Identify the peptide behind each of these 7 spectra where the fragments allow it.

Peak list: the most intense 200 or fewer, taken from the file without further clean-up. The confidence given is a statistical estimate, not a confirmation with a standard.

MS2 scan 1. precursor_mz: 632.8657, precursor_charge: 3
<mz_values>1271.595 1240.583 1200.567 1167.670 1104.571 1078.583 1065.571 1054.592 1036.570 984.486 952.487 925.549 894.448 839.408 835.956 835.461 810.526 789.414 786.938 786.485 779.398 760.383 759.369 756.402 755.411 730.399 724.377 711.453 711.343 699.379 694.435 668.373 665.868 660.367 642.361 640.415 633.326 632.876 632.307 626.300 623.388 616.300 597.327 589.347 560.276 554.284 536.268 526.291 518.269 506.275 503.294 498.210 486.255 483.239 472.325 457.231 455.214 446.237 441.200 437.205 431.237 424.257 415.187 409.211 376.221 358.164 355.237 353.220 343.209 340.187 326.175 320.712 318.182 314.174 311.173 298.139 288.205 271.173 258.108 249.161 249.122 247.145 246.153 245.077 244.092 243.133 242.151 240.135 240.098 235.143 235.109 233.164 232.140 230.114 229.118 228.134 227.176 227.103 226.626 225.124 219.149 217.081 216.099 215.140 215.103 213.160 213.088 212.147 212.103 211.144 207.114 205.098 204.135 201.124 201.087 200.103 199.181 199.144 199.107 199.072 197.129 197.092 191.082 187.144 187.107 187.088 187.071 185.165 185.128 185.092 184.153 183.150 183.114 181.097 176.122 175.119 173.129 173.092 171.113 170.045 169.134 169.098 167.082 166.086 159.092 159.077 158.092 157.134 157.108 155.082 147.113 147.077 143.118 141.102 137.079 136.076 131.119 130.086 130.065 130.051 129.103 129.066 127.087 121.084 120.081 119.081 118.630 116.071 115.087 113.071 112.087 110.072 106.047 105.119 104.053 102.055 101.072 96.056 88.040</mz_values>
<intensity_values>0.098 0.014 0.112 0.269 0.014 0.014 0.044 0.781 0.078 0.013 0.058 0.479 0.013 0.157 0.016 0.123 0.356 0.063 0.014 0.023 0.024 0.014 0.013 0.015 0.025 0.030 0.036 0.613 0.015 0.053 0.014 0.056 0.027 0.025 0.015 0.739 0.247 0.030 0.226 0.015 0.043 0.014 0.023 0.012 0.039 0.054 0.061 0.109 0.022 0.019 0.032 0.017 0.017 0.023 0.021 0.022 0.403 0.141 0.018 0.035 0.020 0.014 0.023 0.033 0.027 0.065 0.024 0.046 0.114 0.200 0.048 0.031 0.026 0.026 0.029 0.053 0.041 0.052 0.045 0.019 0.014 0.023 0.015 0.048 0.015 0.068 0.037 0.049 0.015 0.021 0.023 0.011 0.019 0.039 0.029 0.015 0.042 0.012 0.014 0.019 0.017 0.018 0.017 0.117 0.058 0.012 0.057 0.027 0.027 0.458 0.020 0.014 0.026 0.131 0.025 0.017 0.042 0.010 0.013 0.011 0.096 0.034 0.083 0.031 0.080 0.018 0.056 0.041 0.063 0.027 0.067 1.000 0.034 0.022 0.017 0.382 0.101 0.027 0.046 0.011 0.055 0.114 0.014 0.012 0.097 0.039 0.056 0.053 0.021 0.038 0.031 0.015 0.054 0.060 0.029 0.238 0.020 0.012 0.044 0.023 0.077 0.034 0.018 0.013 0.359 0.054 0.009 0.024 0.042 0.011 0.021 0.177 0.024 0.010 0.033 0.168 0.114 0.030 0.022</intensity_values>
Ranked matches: unassigned

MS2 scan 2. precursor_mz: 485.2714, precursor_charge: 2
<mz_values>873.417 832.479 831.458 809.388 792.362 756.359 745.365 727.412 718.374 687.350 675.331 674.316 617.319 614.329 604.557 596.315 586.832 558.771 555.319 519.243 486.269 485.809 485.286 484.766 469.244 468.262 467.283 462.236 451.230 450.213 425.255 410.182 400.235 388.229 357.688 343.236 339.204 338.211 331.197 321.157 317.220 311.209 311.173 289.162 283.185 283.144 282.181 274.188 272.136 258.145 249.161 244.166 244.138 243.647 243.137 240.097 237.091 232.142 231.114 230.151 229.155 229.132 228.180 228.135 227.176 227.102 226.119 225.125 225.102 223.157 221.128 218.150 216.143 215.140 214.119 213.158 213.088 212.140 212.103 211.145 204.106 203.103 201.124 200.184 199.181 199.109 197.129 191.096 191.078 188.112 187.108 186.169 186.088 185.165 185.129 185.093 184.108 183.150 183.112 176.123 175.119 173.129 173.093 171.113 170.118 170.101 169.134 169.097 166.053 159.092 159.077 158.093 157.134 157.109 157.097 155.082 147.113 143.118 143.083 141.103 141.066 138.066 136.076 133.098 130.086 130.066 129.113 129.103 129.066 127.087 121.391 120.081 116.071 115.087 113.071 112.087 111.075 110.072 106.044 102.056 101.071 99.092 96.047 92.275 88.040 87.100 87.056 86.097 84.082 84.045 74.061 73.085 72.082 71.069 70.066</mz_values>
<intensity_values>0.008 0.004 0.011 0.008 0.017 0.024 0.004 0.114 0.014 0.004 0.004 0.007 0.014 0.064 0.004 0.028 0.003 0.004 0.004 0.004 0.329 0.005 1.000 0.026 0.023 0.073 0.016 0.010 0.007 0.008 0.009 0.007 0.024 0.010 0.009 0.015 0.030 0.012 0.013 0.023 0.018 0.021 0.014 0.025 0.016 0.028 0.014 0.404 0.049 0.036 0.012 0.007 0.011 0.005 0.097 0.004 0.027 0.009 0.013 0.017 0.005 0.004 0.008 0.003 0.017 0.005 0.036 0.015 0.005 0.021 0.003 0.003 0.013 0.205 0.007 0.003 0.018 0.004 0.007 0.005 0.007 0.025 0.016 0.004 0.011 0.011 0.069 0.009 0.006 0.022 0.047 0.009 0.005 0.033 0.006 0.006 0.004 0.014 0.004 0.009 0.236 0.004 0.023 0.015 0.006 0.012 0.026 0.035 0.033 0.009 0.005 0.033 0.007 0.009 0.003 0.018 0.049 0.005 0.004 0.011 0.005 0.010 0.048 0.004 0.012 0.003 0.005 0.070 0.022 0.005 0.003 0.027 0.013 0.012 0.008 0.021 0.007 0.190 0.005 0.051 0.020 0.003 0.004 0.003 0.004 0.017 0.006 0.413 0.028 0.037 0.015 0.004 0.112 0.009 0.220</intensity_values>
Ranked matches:
  EILEPVNR	0.70
Assignments: y1 (175.119); y2 (289.162); y3 (388.229); y5 (614.329); y6 (727.412); b2 (243.137); y1-H2O (157.109); y1-NH3 (158.093); y2-NH3 (272.136); y4-NH3 (468.262); y5-H2O (596.315); b2-H2O (225.125); b3-H2O (338.211); a1 (102.056); a2 (215.140); int. PV-CO (169.134); int. PV (197.129); int. EP-CO (199.109); int. IL-CO (199.181); int. VN (214.119); int. EP (227.102); int. IL (227.176); int. PVN (311.173); immonium P (70.066); immonium V (72.082); immonium E-H2O (84.045); immonium L/I (86.097); immonium N (87.056); immonium R-NH3 (112.087); immonium R (129.113); immonium P+i (71.069); immonium V+i (73.085); immonium L/I+i (87.100); y1+i (176.123); a2+i (216.143); b2+i (244.138)

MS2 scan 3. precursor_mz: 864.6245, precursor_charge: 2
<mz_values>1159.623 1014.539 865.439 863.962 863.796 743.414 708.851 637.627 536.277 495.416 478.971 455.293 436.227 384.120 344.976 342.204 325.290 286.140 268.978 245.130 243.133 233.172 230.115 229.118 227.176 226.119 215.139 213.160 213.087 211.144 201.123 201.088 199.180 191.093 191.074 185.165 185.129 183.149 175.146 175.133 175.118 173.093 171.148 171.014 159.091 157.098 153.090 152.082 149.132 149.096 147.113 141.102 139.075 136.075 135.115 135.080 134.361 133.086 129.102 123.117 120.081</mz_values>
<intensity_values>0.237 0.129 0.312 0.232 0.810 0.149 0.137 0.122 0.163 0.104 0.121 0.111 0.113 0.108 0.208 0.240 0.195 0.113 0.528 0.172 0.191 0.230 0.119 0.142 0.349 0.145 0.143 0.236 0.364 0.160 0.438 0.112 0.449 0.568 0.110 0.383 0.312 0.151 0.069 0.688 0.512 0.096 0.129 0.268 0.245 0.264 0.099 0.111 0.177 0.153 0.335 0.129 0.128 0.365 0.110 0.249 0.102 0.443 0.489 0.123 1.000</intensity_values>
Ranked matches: unidentified

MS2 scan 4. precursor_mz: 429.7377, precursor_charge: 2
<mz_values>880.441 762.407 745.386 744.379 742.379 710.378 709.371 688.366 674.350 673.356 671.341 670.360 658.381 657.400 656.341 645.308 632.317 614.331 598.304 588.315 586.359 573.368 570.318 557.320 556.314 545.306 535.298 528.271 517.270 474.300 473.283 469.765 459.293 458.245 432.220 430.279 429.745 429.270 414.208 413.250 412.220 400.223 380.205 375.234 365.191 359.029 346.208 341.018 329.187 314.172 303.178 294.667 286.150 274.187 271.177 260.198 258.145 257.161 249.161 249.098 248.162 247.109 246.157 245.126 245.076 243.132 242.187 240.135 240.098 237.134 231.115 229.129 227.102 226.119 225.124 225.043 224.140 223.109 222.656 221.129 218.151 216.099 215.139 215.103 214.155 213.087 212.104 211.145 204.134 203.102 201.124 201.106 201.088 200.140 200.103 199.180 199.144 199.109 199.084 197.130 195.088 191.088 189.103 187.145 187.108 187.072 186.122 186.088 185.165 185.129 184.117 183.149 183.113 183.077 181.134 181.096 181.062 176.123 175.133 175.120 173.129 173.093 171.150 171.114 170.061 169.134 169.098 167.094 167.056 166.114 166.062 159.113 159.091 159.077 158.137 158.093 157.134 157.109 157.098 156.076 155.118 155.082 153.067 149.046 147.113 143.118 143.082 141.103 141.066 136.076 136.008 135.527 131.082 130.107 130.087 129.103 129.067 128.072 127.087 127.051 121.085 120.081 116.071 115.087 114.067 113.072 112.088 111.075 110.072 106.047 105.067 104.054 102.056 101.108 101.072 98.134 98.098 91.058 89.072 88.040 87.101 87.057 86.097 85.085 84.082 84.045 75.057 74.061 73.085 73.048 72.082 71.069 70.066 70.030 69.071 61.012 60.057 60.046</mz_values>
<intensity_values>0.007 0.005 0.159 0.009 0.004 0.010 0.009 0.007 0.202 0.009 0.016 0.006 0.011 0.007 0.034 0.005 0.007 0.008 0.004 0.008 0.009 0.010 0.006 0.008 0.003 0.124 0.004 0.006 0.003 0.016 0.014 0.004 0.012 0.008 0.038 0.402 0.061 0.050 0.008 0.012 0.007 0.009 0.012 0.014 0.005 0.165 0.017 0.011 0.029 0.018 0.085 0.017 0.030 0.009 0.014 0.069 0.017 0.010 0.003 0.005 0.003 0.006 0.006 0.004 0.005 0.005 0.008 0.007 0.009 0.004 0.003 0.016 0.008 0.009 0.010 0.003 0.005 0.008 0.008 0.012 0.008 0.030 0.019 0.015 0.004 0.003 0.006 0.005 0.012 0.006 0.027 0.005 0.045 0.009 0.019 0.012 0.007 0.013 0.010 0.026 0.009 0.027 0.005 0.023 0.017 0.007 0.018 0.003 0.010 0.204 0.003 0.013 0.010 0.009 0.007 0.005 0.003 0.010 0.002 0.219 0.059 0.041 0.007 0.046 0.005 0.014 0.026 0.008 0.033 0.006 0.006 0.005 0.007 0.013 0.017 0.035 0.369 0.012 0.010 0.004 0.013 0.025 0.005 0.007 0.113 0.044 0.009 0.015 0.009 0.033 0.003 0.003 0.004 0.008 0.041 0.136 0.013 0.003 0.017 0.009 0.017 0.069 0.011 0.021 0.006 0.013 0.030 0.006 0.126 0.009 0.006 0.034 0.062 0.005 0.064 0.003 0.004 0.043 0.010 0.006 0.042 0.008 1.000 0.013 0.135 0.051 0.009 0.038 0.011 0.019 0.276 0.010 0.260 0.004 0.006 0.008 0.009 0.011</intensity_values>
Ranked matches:
  LAELEQR	0.90
Assignments: y1 (175.120); y2 (303.178); y3 (432.220); y4 (545.306); y5 (674.350); y6 (745.386); b2 (185.129); b3 (314.172); y1-H2O (157.109); y1-NH3 (158.093); y2-NH3 (286.150); y3-H2O (414.208); y5-H2O (656.341); a2 (157.134); int. AE-CO (173.093); int. AE-H2O (183.077); int. AE (201.088); int. EL-CO (215.139); int. EL-H2O (225.124); int. EL (243.132); immonium E-H2O (84.045); immonium L/I (86.097); immonium Q (101.072); immonium E (102.056); immonium R-NH3 (112.088); immonium L/I+i (87.101); a2+i (158.137); y1+i (176.123)

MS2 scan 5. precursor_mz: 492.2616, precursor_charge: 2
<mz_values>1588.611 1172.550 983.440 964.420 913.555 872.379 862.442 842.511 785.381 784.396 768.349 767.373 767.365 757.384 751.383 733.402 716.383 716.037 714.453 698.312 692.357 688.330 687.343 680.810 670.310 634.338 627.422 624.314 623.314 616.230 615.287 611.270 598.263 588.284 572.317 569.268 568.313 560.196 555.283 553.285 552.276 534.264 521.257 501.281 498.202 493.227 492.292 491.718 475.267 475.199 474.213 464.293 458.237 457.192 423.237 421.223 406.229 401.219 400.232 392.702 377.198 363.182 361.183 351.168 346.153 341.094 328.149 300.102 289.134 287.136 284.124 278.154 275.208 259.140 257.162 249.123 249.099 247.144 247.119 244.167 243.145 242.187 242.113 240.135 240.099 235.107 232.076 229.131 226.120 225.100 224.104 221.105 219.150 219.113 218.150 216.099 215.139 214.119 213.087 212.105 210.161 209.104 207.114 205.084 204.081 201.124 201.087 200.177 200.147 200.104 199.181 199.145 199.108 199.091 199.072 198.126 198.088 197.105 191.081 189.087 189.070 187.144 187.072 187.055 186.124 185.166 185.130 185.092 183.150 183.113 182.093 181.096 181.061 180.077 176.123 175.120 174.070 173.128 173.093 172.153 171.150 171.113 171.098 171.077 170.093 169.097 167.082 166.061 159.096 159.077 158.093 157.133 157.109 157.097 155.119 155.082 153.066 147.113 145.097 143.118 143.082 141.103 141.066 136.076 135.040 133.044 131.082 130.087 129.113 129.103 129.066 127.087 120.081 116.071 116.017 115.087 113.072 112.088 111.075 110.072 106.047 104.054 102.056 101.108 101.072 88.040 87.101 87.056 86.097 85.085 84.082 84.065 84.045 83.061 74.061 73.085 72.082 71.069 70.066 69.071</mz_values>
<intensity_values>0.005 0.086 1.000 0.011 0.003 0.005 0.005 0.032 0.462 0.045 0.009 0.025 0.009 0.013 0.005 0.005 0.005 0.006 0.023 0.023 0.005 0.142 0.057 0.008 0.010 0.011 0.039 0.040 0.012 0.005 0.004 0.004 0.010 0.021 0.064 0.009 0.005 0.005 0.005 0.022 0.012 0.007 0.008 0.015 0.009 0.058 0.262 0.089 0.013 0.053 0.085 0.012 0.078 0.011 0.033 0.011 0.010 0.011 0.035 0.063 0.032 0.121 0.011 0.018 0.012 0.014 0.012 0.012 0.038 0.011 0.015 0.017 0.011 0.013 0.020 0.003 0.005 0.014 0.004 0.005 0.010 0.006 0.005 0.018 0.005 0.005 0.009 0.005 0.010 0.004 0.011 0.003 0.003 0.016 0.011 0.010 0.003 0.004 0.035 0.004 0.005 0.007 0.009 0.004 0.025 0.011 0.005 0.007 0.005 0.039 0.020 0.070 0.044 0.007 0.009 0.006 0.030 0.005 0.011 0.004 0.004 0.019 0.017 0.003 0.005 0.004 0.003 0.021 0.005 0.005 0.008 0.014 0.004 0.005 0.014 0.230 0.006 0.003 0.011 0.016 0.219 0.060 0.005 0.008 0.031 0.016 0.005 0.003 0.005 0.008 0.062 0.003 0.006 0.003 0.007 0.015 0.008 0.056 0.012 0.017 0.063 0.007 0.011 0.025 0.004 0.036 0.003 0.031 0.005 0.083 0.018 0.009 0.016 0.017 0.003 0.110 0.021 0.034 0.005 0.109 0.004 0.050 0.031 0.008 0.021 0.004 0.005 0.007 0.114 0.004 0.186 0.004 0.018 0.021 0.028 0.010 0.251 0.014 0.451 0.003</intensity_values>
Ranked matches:
  VVPTEGPER	0.75
Assignments: y1 (175.120); y3 (401.219); y4 (458.237); y6 (688.330); y7 (785.381); b2 (199.145); y1-H2O (157.109); y1-NH3 (158.093); y2-NH3 (287.136); y5-H2O (569.268); y7-H2O (767.373); y7-NH3 (768.349); a2 (171.150); int. EGP (284.124); int. PTE (328.149); int. PTEGPE (611.270); immonium P (70.066); immonium V (72.082); immonium T (74.061); immonium E-H2O (84.045); immonium E (102.056); immonium R-NH3 (112.088); immonium R (129.113); immonium P+i (71.069); immonium V+i (73.085); y1-NH3+i (159.096); a2+i (172.153); y1+i (176.123); b2+i (200.147)

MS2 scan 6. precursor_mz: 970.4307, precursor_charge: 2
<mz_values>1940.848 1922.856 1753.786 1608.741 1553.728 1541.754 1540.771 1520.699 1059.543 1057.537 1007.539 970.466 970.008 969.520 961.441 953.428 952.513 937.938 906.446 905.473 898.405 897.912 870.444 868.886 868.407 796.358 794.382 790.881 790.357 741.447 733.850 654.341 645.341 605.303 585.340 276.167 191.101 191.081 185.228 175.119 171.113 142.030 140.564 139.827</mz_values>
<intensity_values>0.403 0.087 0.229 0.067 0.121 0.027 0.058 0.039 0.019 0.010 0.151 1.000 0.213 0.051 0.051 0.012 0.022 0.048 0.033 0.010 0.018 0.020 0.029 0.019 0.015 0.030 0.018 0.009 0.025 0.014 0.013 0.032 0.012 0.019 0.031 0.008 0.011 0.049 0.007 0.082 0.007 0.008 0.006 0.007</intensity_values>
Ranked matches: no confident match

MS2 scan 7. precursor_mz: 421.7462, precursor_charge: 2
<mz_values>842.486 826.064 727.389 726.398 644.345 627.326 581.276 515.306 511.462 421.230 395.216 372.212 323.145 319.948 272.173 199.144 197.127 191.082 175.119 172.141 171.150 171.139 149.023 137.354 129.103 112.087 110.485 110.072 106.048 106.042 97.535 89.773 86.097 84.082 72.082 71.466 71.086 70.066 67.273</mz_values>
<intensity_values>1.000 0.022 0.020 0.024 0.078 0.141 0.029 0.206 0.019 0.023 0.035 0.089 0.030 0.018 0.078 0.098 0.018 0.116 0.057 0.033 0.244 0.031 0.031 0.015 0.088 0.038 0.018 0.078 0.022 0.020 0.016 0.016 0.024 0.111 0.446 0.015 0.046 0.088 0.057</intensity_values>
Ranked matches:
  VVESRPR	0.85
Assignments: y1 (175.119); y2 (272.173); y4 (515.306); y5 (644.345); y6^2 (372.212); b2 (199.144); y5-NH3 (627.326); y6-NH3 (726.398); a2 (171.150); p (842.486); immonium P (70.066); immonium V (72.082); immonium R-NH3 (112.087)

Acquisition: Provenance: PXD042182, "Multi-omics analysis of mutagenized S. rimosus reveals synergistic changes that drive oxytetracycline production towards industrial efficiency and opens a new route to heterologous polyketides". Material from Streptomyces rimosus subsp. rimosus was analysed. The digesting enzyme was trypsin. Measurements were performed with Q Exactive HF as the instrument. These are deconvoluted peaks, so an ion of higher charge, the precursor included, can appear at its 1+ m/z.